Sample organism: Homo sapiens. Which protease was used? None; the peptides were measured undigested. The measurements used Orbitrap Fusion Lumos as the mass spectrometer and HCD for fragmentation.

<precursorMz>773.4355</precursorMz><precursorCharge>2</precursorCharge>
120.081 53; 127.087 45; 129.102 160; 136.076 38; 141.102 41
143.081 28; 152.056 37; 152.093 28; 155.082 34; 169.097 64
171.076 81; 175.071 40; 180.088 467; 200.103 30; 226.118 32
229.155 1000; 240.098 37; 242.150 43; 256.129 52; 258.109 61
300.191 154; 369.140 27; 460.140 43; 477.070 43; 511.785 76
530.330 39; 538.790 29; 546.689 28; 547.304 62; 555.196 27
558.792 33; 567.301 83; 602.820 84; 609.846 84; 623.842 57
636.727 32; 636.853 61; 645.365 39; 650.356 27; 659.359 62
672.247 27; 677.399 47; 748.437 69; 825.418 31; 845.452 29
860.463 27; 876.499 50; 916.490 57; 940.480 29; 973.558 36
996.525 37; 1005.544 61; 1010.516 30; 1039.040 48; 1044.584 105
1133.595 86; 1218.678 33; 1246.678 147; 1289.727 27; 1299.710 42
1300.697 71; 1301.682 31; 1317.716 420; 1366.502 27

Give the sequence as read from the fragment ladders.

Converting the precursor at m/z 773.4355 (2+) to neutral mass gives 1544.856 Da.

b ladder (N-terminus first), start = proton (1.007):
b2 175.071: +174.064 = a gap (could be A + C, or S + S, in either order)
b ion 530.330: +355.259 = an unassigned stretch
b ion 677.399: +147.069 = F
b ion 748.437: +71.038 = A
b ion 876.499: +128.062 = Q
b ion 1005.544: +129.045 = E
b ion 1133.595: +128.051 = Q
b ion 1246.678: +113.083 = L/I
b ion 1317.716: +71.038 = A
(MH+ - H2O) less the final b ion: 210.14 = a gap (could be L/I + P, in either order)

These singly charged ions give only part of the sequence: {174.064}{355.259}FAQEQLA{210.14}. Mass does not tell L from I, so L stands for either.

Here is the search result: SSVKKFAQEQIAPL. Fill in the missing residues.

SS weighs 174.064, for the gap of 174.064.
VKK weighs 355.258, for the gap of 355.259.
PL weighs 210.137, for the gap of 210.14.
Calculated mass 1544.856 Da; observed 1544.856 Da.

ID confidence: 99%
Fragment matches:
229.16	y2
300.19	y3
175.07	b2
530.33	b5
677.40	b6
748.44	b7
876.50	b8
1005.54	b9
1133.60	b10
567.30	b10^2
1246.68	b11
623.84	b11^2
1317.72	b12
659.36	b12^2
256.13	b3-H2O
558.79	b10-NH3^2
1299.71	b12-H2O
1300.70	b12-NH3
650.36	b12-H2O^2
1218.68	a11
1289.73	a12
141.10	internal AP-CO
169.10	internal AP
200.10	internal AQ
240.10	internal QE-H2O
242.15	internal QI
258.11	internal QE
120.08	immonium F